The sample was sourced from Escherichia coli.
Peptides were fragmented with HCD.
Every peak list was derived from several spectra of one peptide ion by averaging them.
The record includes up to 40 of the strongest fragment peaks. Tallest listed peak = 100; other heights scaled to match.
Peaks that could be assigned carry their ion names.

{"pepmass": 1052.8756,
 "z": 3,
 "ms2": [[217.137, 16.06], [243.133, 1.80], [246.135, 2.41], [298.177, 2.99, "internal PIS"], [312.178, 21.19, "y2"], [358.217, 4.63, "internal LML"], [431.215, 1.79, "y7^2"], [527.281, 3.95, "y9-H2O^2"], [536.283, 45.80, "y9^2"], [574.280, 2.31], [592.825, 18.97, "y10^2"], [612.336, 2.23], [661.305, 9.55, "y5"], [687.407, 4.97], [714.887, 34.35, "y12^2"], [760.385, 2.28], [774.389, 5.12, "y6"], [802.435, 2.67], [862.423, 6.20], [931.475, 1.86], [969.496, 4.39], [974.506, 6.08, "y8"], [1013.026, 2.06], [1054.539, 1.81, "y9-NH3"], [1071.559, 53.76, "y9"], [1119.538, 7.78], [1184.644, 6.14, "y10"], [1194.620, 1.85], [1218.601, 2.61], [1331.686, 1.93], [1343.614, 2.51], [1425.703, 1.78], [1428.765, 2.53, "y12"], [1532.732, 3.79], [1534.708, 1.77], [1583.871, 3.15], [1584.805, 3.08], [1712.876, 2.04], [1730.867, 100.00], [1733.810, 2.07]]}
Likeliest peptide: SAMEPVWNGKEFVPRLMLPISLSFDHR 0.90
Modified residues: none
Chemical formula: C144H222N38O38S2
Share of listed intensity explained: 54%
Protein match: Dihydrolipoyllysine-residue acetyltransferase component of pyruvate dehydrogenase complex (aceF, P06959)
Species: Escherichia coli
Order not shown by the fragments: S1-R15, L16-M17, S23-D25, H26-R27